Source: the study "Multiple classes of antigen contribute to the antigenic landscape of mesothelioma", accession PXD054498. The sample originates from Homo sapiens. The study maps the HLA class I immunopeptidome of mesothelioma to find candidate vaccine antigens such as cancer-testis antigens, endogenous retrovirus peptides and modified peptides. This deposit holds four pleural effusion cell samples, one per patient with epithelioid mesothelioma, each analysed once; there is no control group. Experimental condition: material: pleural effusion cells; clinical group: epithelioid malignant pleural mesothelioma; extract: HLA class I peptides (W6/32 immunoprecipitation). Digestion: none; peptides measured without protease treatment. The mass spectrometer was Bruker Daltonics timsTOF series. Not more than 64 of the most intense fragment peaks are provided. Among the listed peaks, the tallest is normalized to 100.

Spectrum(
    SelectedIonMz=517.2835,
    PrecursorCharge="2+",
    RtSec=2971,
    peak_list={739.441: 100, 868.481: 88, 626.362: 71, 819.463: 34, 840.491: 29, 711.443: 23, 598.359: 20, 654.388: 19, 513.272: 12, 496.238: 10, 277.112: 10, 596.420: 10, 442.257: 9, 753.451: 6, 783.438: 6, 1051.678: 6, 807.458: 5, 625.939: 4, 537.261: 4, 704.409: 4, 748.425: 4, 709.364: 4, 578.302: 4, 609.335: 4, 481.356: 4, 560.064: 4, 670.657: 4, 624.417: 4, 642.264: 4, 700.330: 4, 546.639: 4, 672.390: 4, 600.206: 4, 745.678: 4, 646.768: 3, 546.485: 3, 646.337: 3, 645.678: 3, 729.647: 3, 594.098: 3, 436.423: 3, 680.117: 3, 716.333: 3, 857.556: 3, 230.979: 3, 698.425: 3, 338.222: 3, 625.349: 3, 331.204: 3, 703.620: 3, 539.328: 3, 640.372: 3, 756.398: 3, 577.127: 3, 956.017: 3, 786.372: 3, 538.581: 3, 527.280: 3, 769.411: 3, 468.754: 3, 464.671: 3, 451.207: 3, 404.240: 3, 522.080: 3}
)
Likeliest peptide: DVARALLEF [confident]
Monoisotopic mass: 1032.5604 Da
Error: -7.7 ppm
Intensity explained: 66%
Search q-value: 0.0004
Neutral mass: 1032.552 Da
Residues whose order the peaks leave open: D1-V2, R4-A5
Marked peaks:
277.112 y(2)-H2O
496.238 b(5)-NH3
513.272 b(5)
598.359 a(6)
609.335 b(6)-NH3
626.362 b(6)
711.443 a(7)
739.441 b(7)
748.425 y(6)
819.463 y(7)
840.491 a(8)
868.481 b(8)